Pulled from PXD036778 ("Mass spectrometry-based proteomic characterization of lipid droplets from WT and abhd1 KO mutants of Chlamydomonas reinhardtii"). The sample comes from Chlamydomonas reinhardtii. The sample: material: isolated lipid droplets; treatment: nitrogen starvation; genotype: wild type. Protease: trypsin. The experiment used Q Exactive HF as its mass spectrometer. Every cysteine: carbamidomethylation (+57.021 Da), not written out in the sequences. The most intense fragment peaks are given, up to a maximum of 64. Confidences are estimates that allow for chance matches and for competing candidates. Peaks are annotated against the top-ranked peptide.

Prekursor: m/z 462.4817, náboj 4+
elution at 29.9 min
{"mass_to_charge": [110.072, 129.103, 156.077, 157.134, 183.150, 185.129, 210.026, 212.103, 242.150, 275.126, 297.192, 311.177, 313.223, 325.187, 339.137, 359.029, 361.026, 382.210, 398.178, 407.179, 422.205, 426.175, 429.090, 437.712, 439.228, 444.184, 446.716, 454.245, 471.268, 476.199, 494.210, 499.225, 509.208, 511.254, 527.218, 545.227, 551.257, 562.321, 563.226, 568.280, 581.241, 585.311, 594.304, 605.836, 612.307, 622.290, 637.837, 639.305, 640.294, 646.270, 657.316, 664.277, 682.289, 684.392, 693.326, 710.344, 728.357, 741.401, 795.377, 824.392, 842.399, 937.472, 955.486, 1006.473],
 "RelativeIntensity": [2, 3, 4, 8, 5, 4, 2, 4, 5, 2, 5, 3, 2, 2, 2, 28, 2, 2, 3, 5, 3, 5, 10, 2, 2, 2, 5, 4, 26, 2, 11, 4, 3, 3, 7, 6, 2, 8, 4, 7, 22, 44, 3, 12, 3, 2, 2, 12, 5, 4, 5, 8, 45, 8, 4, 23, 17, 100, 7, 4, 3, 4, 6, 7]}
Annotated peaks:
- 156.077: y1
- 407.179: y4
- 494.210: y5
- 581.241: y6
- 682.289: y7
- 795.377: y8
- 446.716: y9^2+
- 1006.473: y11
- 657.316: b6
- 728.357: b7
- 955.486: b10
- 275.126: y2-H2O
- 476.199: y5-H2O
- 563.226: y6-H2O
- 664.277: y7-H2O
- 437.712: y9-H2O^2+
- 439.228: b4-H2O
- 639.305: b6-H2O
- 640.294: b6-NH3
- 710.344: b7-H2O
- 937.472: b10-H2O
- 212.103: internal GGP
- 325.187: internal IGGP
- 110.072: immonium H
Call: QKAEEAAIGGPITSSGGHH (near certain, 99%)
Modifications: none
Mass error: +0.4 ppm
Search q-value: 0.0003
Protein: Uncharacterized protein (CHLRE_03g206450v5, A0A2K3DYZ8)
Position in protein: 46-64
Probable co-eluting peptide: ALGVNPAQR/2 at m/z 463.26, with b2 185.129, b3 242.150, y4 471.268, y5 585.311, y7 741.401